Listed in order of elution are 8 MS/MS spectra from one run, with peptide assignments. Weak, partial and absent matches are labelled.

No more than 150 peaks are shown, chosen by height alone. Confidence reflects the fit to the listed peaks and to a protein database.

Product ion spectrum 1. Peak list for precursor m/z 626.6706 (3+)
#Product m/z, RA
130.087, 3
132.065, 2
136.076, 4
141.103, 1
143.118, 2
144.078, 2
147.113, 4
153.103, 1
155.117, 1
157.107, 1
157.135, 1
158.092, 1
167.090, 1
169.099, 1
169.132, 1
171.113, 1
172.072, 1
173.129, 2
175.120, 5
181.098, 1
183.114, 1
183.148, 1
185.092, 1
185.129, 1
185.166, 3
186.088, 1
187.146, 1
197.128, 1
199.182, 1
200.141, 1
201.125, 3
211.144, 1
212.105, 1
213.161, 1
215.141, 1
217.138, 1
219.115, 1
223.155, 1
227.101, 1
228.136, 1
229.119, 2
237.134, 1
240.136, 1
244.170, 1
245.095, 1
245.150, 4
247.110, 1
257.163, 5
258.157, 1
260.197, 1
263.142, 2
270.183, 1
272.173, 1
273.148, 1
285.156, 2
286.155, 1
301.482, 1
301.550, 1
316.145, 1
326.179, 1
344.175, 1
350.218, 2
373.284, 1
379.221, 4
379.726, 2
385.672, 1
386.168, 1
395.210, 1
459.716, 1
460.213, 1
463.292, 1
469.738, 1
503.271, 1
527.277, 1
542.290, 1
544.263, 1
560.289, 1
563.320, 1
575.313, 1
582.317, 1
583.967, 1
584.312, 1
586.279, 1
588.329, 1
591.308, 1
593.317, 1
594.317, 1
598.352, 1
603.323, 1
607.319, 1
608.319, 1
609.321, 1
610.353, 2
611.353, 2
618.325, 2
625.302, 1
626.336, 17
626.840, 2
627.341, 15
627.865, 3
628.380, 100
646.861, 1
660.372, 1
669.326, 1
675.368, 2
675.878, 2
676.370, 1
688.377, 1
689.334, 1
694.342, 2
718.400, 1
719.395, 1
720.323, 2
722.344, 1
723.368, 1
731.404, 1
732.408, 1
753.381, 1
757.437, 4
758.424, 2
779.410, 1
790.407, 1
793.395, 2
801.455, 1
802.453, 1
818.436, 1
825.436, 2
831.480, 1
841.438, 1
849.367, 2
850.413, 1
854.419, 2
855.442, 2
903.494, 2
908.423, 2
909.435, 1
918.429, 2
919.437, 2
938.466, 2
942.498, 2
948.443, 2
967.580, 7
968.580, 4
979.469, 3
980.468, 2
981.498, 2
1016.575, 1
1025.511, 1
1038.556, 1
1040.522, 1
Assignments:
130.087,y(1)-NH3
141.103,a(2)
147.113,y(1)
169.099,b(2)
187.146,y(3)^2
260.197,y(2)
373.284,y(3)
618.325,y(11)-NH3^2
675.368,y(12)^2
688.377,y(6)
732.408,y(13)^2
855.442,y(15)^2
1038.556,y(9)
Peptide call: APM[+15.9949]VNPTLGVH[+57.0215]EADLLK - outside chance, 25%

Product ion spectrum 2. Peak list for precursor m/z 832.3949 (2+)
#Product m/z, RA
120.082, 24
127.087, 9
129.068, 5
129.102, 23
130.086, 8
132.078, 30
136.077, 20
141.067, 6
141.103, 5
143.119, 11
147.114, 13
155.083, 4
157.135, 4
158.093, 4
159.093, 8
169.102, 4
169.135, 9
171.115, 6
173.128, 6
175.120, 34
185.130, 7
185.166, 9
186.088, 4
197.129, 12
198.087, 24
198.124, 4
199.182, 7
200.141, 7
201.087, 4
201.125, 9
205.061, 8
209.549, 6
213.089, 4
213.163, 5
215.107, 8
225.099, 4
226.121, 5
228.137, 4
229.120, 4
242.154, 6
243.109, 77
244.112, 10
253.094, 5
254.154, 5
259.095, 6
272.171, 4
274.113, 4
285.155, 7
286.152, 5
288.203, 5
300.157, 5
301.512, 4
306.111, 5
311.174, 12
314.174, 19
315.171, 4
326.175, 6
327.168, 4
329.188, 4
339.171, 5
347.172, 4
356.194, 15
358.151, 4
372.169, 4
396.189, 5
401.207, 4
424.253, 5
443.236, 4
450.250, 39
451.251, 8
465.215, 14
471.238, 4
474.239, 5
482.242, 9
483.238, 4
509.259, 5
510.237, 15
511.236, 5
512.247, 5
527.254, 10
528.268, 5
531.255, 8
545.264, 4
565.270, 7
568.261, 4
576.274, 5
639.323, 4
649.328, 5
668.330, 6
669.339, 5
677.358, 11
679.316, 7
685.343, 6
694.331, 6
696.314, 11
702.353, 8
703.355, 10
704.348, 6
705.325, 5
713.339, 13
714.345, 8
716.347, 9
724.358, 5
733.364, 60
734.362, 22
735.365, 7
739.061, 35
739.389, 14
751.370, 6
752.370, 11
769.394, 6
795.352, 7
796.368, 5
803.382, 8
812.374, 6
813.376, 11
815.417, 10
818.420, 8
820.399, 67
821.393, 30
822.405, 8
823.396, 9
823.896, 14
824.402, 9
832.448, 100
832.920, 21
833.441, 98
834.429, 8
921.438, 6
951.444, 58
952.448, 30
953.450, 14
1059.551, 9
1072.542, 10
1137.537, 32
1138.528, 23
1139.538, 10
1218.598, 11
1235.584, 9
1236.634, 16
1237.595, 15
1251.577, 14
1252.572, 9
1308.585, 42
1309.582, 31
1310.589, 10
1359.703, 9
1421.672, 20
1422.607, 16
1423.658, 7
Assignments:
120.082,imm(F)
143.119,LG-CO internal
158.093,y(1)-NH3
159.093,imm(W)
171.115,LG internal
175.120,y(1)
225.099,b(2)-H2O
243.109,b(2)
244.112,b(2) 13C
285.155,LGN internal
286.152,y(2)-NH3
339.171,b(3)-NH3
356.194,b(3)
358.151,GNW internal
396.189,b(4)-NH3
450.250,y(3)
451.251,y(3) 13C
471.238,LGNW internal
510.237,b(5)-NH3
511.236,b(5)-NH3 13C
527.254,b(5)
565.270,y(4)
685.343,a(6)
696.314,b(6)-NH3
713.339,b(6)
714.345,b(6) 13C
716.347,y(6)-NH3
733.364,y(6)
734.362,y(6) 13C
735.365,y(6) 13C2
803.382,y(7)-NH3
820.399,y(7)
823.396,precursor-H2O^2
823.896,precursor-H2O^2 13C
824.402,precursor-H2O^2 13C2
951.444,y(8)
952.448,y(8) 13C
953.450,y(8) 13C2
1137.537,y(9)
1251.577,y(10)
1252.572,y(10) 13C
1308.585,y(11)
1309.582,y(11) 13C
1310.589,y(11) 13C2
1421.672,y(12)
Peptide call: [+57.0215]-GQLGNWMSPADFQR - favoured, 65%

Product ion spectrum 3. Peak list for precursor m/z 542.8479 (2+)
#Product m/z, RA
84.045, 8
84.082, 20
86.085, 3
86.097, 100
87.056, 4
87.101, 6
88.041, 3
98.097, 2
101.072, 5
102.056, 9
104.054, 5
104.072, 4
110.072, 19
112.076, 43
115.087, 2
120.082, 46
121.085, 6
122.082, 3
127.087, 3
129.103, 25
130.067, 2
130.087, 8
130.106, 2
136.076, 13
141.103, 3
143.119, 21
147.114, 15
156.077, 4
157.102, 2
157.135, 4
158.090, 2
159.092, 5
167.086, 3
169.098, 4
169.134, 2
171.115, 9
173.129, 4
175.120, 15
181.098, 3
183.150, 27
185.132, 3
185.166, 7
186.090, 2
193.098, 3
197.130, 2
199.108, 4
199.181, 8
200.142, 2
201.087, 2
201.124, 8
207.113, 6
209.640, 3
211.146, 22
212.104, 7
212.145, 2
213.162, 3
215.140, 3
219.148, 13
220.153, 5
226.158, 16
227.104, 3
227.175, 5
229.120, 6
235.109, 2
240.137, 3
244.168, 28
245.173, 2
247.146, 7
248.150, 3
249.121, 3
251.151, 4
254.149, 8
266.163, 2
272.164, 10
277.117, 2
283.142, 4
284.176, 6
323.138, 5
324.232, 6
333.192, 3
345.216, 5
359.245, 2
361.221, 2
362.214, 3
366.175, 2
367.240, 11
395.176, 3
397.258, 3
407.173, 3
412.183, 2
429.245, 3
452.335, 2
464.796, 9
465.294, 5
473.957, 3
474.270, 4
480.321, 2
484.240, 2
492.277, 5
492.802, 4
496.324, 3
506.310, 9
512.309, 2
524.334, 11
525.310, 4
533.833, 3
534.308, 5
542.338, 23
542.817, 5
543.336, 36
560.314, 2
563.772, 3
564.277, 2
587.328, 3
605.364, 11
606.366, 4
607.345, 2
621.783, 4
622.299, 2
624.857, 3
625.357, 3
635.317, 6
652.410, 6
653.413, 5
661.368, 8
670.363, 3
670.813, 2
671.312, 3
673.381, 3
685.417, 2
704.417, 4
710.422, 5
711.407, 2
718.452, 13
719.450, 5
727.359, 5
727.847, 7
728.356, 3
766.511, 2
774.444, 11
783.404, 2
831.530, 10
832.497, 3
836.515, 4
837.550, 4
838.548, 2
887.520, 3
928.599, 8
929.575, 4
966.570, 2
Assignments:
84.082,imm(K-NH3)
86.097,imm(L/I)
87.101,imm(L/I) 13C
120.082,imm(F)
121.085,imm(F) 13C
129.103,a(1)
130.087,y(1)-NH3
130.106,a(1) 13C
147.114,y(1)
226.158,a(2)
244.168,y(2)
245.173,y(2) 13C
254.149,b(2)
345.216,y(3)
367.240,b(3)
464.796,y(8)^2
465.294,y(8)^2 13C
474.270,y(4)-H2O
480.321,b(4)
492.277,y(4)
533.833,precursor-H2O^2
605.364,y(5)
606.366,y(5) 13C
718.452,y(6)
719.450,y(6) 13C
831.530,y(7)
928.599,y(8)
Peptide call: K[+27.9949]PLIIFTPK - probable, 90%
Modified residues: formylation on K1

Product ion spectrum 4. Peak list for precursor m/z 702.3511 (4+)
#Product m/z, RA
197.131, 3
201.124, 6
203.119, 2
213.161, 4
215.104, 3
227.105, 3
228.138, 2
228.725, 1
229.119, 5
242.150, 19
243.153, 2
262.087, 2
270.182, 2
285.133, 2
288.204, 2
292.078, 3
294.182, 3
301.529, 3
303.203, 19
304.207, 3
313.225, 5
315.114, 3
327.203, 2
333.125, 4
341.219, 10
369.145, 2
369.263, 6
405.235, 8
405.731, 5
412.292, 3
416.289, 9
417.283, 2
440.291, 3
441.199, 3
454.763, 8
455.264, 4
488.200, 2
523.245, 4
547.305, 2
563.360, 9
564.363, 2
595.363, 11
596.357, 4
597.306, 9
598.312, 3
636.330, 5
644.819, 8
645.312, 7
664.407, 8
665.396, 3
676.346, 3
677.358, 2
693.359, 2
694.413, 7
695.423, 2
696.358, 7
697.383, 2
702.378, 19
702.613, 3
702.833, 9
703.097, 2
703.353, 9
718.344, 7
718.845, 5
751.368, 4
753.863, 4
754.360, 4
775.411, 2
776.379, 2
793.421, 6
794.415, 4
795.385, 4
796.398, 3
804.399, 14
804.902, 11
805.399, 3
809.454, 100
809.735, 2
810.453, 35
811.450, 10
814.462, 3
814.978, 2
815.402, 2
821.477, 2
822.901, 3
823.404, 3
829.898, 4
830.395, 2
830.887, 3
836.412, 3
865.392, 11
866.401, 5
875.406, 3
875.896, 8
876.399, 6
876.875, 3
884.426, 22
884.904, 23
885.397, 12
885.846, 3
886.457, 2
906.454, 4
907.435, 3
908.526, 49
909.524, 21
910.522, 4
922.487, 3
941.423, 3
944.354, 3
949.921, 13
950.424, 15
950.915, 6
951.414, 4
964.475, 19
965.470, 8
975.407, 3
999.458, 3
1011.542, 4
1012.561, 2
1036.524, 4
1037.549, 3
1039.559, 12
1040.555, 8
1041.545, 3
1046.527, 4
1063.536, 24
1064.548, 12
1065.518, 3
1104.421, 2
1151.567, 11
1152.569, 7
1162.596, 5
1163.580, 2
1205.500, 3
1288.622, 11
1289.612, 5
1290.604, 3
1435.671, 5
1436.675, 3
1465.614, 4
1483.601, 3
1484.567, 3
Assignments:
201.124,EV-CO internal
213.161,b(2)
215.104,VD internal
227.105,PE internal
229.119,EV internal
262.087,C[+57.0215]T internal
270.182,LK[+27.9949] internal
292.078,MC[+57.0215] internal
303.203,y(2)
304.207,y(2) 13C
315.114,C[+57.0215]TA-H2O internal
333.125,C[+57.0215]TA internal
369.263,b(3)
405.235,b(7)^2
416.289,y(3)
441.199,PEVD internal
454.763,b(8)^2
455.264,b(8)^2 13C
563.360,y(4)
564.363,y(4) 13C
595.363,b(5)
644.819,y(10)^2
664.407,y(5)
694.413,b(6)
695.423,b(6) 13C
718.344,y(11)^2
718.845,y(11)^2 13C
751.368,b(13)-NH3^2
753.863,y(12)^2
754.360,y(12)^2 13C
795.385,y(13)-H2O^2
804.399,y(13)^2
804.902,y(13)^2 13C
805.399,y(13)^2 13C2
809.454,b(7)
810.453,b(7) 13C
811.450,b(7) 13C2
865.392,y(21)^3
875.406,y(14)-H2O^2
875.896,y(14)-NH3^2
876.399,y(14)-NH3^2 13C
908.526,b(8)
909.524,b(8) 13C
910.522,b(8) 13C2
922.487,y(7)
941.423,y(15)-NH3^2
949.921,y(15)^2
950.424,y(15)^2 13C
999.458,y(16)^2
1036.524,y(8)
1039.559,b(9)
1040.555,b(9) 13C
1151.567,y(9)
1152.569,y(9) 13C
1288.622,y(10)
1435.671,y(11)
1436.675,y(11) 13C
Peptide call: LVRPEVDVMC[+57.0215]TAFHDNEETFLK[+27.9949]K - probable, 85%
Modified residues: carbamidomethylation on C10 and formylation on K22

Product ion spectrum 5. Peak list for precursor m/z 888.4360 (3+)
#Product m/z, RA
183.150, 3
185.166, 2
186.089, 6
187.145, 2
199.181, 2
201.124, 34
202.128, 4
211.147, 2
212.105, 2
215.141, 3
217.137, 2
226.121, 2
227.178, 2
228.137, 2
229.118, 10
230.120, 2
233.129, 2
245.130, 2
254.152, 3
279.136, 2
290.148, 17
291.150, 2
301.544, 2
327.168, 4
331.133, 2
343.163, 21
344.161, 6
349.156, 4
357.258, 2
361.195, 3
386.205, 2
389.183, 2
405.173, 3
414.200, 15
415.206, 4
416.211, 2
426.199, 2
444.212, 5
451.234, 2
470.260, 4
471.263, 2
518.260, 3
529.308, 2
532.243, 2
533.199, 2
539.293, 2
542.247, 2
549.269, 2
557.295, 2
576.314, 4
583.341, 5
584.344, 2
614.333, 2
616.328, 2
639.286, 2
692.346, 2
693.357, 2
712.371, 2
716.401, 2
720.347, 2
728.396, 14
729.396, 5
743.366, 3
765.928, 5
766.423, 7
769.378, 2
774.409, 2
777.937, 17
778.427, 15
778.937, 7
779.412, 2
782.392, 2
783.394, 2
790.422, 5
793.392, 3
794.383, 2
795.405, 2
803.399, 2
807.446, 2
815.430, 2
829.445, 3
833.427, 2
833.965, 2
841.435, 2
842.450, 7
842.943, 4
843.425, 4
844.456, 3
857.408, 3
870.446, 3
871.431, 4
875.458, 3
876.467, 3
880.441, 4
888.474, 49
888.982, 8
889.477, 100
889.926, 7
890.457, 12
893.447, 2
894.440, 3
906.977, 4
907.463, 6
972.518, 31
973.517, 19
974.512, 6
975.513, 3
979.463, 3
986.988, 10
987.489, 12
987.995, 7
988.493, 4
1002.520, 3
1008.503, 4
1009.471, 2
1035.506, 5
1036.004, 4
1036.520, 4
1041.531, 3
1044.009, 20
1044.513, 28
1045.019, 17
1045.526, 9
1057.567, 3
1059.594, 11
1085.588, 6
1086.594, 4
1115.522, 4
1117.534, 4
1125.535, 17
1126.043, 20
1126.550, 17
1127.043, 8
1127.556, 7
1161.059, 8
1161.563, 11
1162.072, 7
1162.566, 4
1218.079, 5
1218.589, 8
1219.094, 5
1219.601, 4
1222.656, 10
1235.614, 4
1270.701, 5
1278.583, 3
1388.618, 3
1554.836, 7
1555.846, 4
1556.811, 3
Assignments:
186.089,NA internal
201.124,a(2)
202.128,a(2) 13C
228.137,IN internal
229.118,b(2)
230.120,b(2) 13C
245.130,PF internal
290.148,y(2)
291.150,y(2) 13C
343.163,b(3)
386.205,a(4)
405.173,y(3)
414.200,b(4)
415.206,b(4) 13C
416.211,b(4) 13C2
470.260,PTEK[+14.0157] internal
471.263,PTEK[+14.0157] internal 13C
518.260,y(4)
583.341,PTEK[+14.0157]L internal
584.344,PTEK[+14.0157]L internal 13C
728.396,y(6)
729.396,y(6) 13C
777.937,y(13)^2
842.450,y(14)^2
875.458,y(7)
876.467,y(7) 13C
906.977,y(15)^2
972.518,y(8)
973.517,y(8) 13C
986.988,y(16)^2
987.489,y(16)^2 13C
987.995,y(16)^2 13C2
988.493,y(16)^2 13C3
1035.506,y(17)-NH3^2
1036.004,y(17)-NH3^2 13C
1044.009,y(17)^2
1044.513,y(17)^2 13C
1045.019,y(17)^2 13C2
1045.526,y(17)^2 13C3
1085.588,y(9)
1086.594,y(9) 13C
1125.535,y(18)^2
1126.043,y(18)^2 13C
1126.550,y(18)^2 13C2
1127.043,y(18)^2 13C3
1161.059,y(19)^2
1161.563,y(19)^2 13C
1162.072,y(19)^2 13C2
1162.566,y(19)^2 13C3
1218.079,y(20)^2
1218.589,y(20)^2 13C
1219.094,y(20)^2 13C2
1219.601,y(20)^2 13C3
1554.836,y(13)
1555.846,y(13) 13C
Peptide call: DINAYNC[+57.0215]EEPTEK[+14.0157]LPFPIIDDR - favoured, 65%; alternatively DINAYNC[+57.0215]EEPTE[+14.0157]KLPFPIIDDR - outside chance, 20%

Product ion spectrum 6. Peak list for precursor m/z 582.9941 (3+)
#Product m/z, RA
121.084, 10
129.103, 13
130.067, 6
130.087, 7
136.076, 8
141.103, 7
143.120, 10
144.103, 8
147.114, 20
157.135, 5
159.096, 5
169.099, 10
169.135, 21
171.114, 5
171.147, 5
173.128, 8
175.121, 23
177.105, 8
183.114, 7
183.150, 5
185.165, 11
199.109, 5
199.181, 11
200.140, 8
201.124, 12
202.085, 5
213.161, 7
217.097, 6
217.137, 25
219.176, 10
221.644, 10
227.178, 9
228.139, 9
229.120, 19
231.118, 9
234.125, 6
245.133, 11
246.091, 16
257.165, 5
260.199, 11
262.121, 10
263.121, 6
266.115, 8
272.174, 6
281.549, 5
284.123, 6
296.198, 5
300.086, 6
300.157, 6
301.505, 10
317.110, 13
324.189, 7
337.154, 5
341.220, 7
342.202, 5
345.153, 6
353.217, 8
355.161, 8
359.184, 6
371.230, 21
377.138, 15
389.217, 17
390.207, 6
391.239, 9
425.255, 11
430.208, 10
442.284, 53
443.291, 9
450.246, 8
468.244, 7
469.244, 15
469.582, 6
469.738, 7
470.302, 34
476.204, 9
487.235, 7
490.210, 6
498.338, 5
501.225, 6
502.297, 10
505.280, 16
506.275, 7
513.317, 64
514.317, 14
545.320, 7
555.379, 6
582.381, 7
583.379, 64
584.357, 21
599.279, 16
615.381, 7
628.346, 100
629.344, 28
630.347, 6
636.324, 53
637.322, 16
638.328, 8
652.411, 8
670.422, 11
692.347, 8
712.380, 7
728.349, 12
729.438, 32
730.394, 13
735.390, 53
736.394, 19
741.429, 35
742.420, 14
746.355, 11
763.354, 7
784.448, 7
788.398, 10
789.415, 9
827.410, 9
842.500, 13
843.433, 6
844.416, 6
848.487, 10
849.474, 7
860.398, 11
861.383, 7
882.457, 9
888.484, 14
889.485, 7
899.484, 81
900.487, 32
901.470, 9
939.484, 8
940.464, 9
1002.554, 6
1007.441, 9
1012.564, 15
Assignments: no ion series assigned
Peptide call: not identified

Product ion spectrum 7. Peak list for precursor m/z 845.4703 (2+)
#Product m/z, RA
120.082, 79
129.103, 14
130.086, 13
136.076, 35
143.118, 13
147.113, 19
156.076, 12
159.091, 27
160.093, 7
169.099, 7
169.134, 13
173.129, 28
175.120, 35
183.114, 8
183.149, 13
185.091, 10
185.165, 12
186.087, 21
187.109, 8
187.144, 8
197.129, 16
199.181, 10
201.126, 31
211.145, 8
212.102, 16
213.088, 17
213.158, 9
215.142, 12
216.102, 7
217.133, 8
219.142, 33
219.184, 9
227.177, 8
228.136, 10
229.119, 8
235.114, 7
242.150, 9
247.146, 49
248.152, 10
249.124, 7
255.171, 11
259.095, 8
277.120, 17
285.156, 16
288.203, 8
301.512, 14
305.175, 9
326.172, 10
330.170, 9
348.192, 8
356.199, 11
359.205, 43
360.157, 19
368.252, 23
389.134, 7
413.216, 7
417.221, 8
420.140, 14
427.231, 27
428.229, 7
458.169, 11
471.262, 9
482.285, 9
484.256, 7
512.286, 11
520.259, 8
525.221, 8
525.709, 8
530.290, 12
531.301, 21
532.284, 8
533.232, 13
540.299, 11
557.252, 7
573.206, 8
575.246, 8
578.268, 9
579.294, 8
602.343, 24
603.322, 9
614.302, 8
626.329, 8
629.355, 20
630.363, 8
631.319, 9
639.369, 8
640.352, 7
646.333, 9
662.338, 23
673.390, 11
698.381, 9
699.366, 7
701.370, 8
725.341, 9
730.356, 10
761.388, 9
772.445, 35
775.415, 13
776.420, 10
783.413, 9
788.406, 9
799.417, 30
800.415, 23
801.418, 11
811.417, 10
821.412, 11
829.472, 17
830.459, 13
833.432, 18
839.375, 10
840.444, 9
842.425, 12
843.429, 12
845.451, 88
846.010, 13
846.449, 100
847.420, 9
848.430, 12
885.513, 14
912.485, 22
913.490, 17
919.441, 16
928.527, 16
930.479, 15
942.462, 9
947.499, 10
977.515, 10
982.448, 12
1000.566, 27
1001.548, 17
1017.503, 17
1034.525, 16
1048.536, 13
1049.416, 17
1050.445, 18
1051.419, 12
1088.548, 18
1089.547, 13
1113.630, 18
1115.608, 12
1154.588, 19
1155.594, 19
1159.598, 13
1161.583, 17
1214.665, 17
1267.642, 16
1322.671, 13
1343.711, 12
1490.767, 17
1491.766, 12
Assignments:
136.076,imm(Y)
175.120,y(1)
227.177,a(2)
255.171,b(2)
359.205,y(3)
368.252,b(3)
602.343,b(5)
673.390,b(6)
912.485,y(9)-H2O
913.490,y(9)-H2O 13C
930.479,y(9)
1088.548,y(11)
1089.547,y(11) 13C
1159.598,y(12)
1214.665,b(12)-H2O
1322.671,y(13)
Peptide call: [+27.9949]-LLIYAASSLQSGVPSR - uncertain, 40%

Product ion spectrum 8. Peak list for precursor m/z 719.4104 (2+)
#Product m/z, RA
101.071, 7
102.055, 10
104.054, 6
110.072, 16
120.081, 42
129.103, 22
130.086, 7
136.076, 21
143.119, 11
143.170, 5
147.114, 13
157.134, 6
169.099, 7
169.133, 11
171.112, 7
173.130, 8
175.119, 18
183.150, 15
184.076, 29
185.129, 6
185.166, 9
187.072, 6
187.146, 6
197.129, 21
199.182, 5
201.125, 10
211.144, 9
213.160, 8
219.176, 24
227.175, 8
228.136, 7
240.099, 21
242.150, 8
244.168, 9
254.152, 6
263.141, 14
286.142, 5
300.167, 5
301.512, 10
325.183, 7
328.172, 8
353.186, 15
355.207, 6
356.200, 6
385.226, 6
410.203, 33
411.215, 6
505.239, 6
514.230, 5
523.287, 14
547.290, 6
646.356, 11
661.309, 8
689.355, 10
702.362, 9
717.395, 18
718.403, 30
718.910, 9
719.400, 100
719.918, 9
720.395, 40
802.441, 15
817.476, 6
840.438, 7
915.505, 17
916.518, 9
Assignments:
102.055,imm(E)
129.103,y(1)-H2O
130.086,y(1)-NH3
147.114,y(1)
240.099,b(2)
325.183,a(3)
353.186,b(3)
410.203,b(4)
523.287,b(5)
689.355,y(6)
802.441,y(7)
915.505,y(8)
Peptide call: [+27.9949]-NPLGLIIALDENK - probable, 90%
Modified residues: formylation on the N-terminus

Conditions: Sample source (organism): Homo sapiens. Experimental condition: material: kidney biopsy, formalin-fixed paraffin-embedded; clinical group: focal segmental glomerulosclerosis (children). enzyme=trypsin. Instrument and fragmentation method: Q Exactive HF, HCD.